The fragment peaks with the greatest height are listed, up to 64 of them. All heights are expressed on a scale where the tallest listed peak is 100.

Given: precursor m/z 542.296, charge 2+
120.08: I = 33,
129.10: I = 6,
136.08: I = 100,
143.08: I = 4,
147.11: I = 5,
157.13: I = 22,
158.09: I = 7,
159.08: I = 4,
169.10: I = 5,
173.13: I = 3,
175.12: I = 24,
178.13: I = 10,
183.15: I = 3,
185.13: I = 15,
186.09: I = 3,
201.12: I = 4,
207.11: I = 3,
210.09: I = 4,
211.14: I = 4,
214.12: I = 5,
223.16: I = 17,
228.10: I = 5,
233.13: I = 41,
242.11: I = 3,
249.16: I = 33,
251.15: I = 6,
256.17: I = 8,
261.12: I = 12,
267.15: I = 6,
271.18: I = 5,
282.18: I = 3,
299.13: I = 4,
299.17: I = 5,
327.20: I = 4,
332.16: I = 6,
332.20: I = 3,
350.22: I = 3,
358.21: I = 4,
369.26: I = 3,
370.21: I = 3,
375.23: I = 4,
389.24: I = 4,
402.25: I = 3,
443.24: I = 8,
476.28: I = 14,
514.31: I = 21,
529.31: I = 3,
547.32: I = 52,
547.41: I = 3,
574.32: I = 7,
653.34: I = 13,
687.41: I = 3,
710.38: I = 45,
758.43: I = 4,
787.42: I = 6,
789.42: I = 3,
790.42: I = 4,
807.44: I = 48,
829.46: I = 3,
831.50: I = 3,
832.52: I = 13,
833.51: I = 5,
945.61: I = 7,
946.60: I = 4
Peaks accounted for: 175.12 = y1 +R, 375.23 = y3 +SL, 476.28 = y4 +T, 547.32 = y5 +A, 710.38 = y6 +Y, 807.44 = y7 +P, 158.09 = y1-NH3, 271.18 = y2-NH3, 358.21 = y3-NH3, 529.31 = y5-H2O, 790.42 = y7-NH3, 249.16 = a2, 173.13 = int. SL-CO, 183.15 = int. LP-CO, 201.12 = int. SL, 211.14 = int. LP, 233.13 = int. PY-CO, 261.12 = int. PY, 332.16 = int. PYA, 136.08 = imm. Y
Putative peptide: YLPYATSLR, 99%
Formula: C51H78N12O14 | Backbone bonds with an ion: 6 of 8 | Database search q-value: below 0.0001 | Species: Proteus mirabilis
Apparently also in the isolation window: ALAAALGQIEK (2+, m/z 542.82): 147.11 = y1, 185.13 = b2, 256.17 = b3, 327.20 = b4, 389.24 = y3, 574.32 = y5, 687.41 = y6

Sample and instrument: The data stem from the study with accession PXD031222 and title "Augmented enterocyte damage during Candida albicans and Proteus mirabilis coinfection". Species listed for the study: Candida albicans and Proteus mirabilis HI4320. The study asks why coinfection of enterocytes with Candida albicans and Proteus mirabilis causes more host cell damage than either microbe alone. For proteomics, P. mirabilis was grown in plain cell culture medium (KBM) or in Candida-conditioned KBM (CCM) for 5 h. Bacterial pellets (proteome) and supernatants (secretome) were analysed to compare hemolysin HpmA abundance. The sample: strain: HI4320; medium: KBM cell culture medium; treatment: none (unconditioned medium); time: 5 h. Proteins were proteolysed with trypsin. The measurements were made on Q Exactive HF.